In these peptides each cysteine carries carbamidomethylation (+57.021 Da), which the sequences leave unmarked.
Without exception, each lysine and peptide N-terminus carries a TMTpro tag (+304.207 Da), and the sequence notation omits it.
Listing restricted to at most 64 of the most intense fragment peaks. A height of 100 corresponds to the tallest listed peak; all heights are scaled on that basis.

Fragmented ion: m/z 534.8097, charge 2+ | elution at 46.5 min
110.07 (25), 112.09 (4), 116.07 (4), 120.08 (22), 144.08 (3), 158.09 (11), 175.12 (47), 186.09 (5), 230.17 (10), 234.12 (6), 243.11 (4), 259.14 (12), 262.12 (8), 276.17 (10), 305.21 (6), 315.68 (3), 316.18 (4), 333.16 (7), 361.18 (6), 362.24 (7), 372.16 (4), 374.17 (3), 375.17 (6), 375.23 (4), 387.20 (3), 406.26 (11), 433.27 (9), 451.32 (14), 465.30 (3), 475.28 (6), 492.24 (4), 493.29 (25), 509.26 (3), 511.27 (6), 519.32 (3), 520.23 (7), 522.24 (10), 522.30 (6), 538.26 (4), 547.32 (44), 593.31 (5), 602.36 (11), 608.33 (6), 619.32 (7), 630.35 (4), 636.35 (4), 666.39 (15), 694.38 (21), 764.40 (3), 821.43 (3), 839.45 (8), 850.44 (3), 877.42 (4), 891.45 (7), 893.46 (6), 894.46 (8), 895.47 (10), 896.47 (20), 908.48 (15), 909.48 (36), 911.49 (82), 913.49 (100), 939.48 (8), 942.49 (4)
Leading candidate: GANFVTR [99%]
Modifications: only the fixed ones | Theoretical neutral mass: 1067.6048 Da | Error: +0.0 ppm | Matched intensity: 32% | Cleavages seen: 6 of 6 | Source protein: GDP-mannose 4,6 dehydratase (Gmds, Q8K0C9) | Protein positions: 215-221 | Taxon: Mus musculus | Precursor neutral mass: 1067.605 Da | Order taken from the database: none
Explained peaks:
m/z 175.12: y1
m/z 276.17: y2
m/z 375.23: y3
m/z 522.30: y4
m/z 636.35: y5
m/z 362.24: b1
m/z 433.27: b2
m/z 547.32: b3
m/z 694.38: b4
m/z 158.09: y1-NH3
m/z 259.14: y2-NH3
m/z 619.32: y5-NH3
m/z 519.32: a3
m/z 666.39: a4
m/z 333.16: int(ANF)
m/z 361.18: int(NFV)
m/z 112.09: R-NH3 immonium
m/z 120.08: F immonium
m/z 305.21: cleaved tag

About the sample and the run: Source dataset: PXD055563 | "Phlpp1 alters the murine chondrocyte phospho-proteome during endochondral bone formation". Organism: Mus musculus. The sample was digested using trypsin. Measured on Orbitrap Fusion Lumos.